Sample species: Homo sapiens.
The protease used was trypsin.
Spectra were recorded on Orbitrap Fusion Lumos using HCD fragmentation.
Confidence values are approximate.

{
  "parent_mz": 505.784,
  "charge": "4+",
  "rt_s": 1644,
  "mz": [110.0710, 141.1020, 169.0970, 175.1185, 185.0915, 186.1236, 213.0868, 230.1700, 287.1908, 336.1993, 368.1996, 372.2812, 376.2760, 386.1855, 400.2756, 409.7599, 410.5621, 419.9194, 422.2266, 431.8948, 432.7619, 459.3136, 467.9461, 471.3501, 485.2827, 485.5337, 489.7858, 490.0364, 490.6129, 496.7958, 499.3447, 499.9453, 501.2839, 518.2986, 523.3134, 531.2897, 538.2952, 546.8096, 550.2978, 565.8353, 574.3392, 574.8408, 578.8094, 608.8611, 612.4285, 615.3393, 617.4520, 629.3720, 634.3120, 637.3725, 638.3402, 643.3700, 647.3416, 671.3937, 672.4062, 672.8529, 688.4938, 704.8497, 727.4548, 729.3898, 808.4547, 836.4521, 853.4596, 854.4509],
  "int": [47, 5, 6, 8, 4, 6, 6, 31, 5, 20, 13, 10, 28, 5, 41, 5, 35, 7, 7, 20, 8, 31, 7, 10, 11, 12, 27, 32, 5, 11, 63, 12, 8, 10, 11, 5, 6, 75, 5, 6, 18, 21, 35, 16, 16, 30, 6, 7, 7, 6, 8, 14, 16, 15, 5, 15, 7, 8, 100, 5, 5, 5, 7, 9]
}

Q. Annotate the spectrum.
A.
ion	m/z
y1	376.2760
y2	523.3134
y3	638.3402
y4 2+	368.1996
y7 2+	550.2978
y8 2+	578.8094
y9 2+	647.3416
y9 3+	431.8948
y10 2+	704.8497
b1	287.1908
b2	400.2756
b3	499.3447
b4	612.4285
b5	727.4548
b6 2+	432.7619
b8 2+	496.7958
b9 2+	574.8408
b10 2+	643.3700
b12 3+	499.9453
y2-CH4SO	459.3136
y3-CH4SO	574.3392
y4-CH4SO	671.3937
y4-CH4SO 2+	336.1993
y5-CH4SO	808.4547
y7-CH4SO 2+	518.2986
y8-CH4SO 2+	546.8096
y9-CH4SO 2+	615.3393
y10-CH4SO 2+	672.8529
b9-H2O 2+	565.8353
a2	372.2812
a3	471.3501
precursor-CH4SO 4+	489.7858
precursor-H2O 4+	501.2839
int(PD-CO)	185.0915
int(PD)	213.0868
int(HGAR)	422.2266
imm. H	110.0710
whole tag	230.1700
precursor-CH4SO 4+ isotope	490.0364

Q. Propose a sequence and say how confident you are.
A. [+229.1629]-GLVLDHGARHPDM[+15.9949]K[+229.1629], 99%

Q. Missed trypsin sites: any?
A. Cleavage was missed after R9, for a total of 1.

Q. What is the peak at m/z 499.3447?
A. The peak at m/z 499.3447 is assigned to b3, which represents the first 3 residues (GLV), charge 1+.

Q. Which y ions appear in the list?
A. y1, y2, y3, y4, y7, y8, y9 and y10.

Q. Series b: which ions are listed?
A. b1, b2, b3, b4, b5, b6, b8, b9, b10 and b12.